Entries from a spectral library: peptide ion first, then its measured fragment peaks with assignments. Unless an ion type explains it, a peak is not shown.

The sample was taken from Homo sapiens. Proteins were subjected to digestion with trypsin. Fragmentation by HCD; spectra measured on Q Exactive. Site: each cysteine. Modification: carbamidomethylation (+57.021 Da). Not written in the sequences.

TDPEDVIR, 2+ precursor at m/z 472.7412
1) 102.0557  15 [immonium E]
2) 158.0926  8 [y1-NH3]
3) 175.1196  48 [y1]
4) 189.0876  30 [a2]
5) 217.0826  25 [b2]
6) 288.2038  14 [y2]
7) 342.1312  9 [internal DPE]
8) 364.7019  100 [y6²⁺]
9) 387.2727  16 [y3]
10) 441.1967  6 [internal PEDV]
11) 502.3003  40 [y4]
12) 631.3432  40 [y5]
13) 728.3954  68 [y6]
Estimated confidence: secure

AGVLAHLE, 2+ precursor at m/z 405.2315
1) 101.0717  20 [a2]
2) 102.0557  9 [immonium E]
3) 110.0719  69 [immonium H]
4) 129.0663  31 [b2]
5) 130.0505  7 [y1-H2O]
6) 148.0607  8 [y1]
7) 200.1399  6 [a3]
8) 228.1350  32 [b3]
9) 261.1447  9 [y2]
10) 322.1882  100 [internal LAH]
11) 398.2047  64 [y3]
12) 421.2589  8 [internal VLAH]
13) 435.2735  22 [internal LAHL]
14) 469.2416  43 [y4]
15) 582.3268  57 [y5]
16) 681.3957  8 [y6]
17) 738.4170  17 [y7]
Estimated confidence: secure

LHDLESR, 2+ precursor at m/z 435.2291
1) 102.0557  8 [immonium E]
2) 110.0720  80 [immonium H]
3) 112.0877  4 [immonium R-NH3]
4) 158.0930  8 [y1-NH3]
5) 175.1197  28 [y1]
6) 201.1241  8 [internal DL-CO]
7) 223.1562  24 [a2]
8) 229.1183  5 [internal DL]
9) 245.1255  7 [y2-NH3]
10) 251.1511  58 [b2]
11) 253.0941  17 [internal HD]
12) 262.1519  40 [y2]
13) 366.1789  10 [b3]
14) 369.6811  5 [y6-H2O²⁺]
15) 378.6867  100 [y6²⁺]
16) 391.1947  6 [y3]
17) 495.2192  5 [internal HDLE]
18) 504.2795  33 [y4]
19) 602.2792  4 [y5-NH3]
20) 619.3069  84 [y5]
21) 756.3635  7 [y6]
Estimated confidence: secure

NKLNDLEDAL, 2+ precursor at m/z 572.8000
1) 102.0555  35 [immonium E]
2) 132.1023  100 [y1]
3) 185.1286  14 [y2-H2O]
4) 203.1395  47 [y2]
5) 226.1191  24 [b2-NH3]
6) 243.1435  18 [b2]
7) 343.1616  19 [internal LND]
8) 356.2302  22 [b3]
9) 358.1630  11 [internal DLE]
10) 470.2743  13 [b4]
11) 585.2997  50 [b5]
12) 698.3858  22 [b6]
13) 827.4276  14 [b7]
14) 942.4537  47 [b8]
15) 1013.4879  14 [b9]
Estimated confidence: secure